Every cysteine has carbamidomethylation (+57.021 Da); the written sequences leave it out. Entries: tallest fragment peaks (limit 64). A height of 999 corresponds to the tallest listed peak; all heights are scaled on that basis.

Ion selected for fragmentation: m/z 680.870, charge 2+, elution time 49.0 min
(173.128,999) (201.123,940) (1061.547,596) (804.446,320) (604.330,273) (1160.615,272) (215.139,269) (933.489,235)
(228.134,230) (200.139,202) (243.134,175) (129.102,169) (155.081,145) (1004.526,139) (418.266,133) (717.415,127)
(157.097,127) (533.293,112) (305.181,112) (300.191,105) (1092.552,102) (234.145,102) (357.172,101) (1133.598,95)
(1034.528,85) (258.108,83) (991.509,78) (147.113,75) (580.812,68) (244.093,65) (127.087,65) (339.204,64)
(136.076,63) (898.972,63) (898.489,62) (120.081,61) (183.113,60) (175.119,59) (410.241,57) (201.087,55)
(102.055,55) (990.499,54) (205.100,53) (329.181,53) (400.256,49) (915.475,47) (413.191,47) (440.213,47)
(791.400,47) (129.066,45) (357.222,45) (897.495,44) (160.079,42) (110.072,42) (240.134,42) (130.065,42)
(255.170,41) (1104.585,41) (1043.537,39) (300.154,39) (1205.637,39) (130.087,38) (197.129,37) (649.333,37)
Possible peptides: {"SIVGAESIADLASK": "99%"}
Mods: none; Formula: C58H101N15O22; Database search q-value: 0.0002; From protein: 6-phosphogluconate dehydrogenase, decarboxylating (PSYICH_LOCUS13550, A0A9P0D8A9); Location: 52-65
Fragment assignments:
y1 147.113
y2 234.145
y3 305.181
y4 418.266
y5 533.293
y6 604.330
y7 717.415
y8 804.446
y9 933.489
y10 1004.526
y11 1061.547
y12 1160.615
y12++ 580.812
b2 201.123
b3 300.191
y1-H2O 129.102
y1-NH3 130.087
y4-H2O 400.256
y9-H2O 915.475
y11-H2O 1043.537
b2-H2O 183.113
b4-H2O 339.204
b5-H2O 410.241
a2 173.128
internal GA 129.066
internal VG 157.097
internal AE 201.087
internal VGA 228.134
internal GAE 258.108
internal IAD 300.154
imm E 102.055

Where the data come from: In terms of species, the sample is from Psylliodes chrysocephalus. Conditions of this sample: material: whole body, adult females (pool of 4). enzyme=trypsin. Fragmentation by HCD; spectra measured on Q Exactive.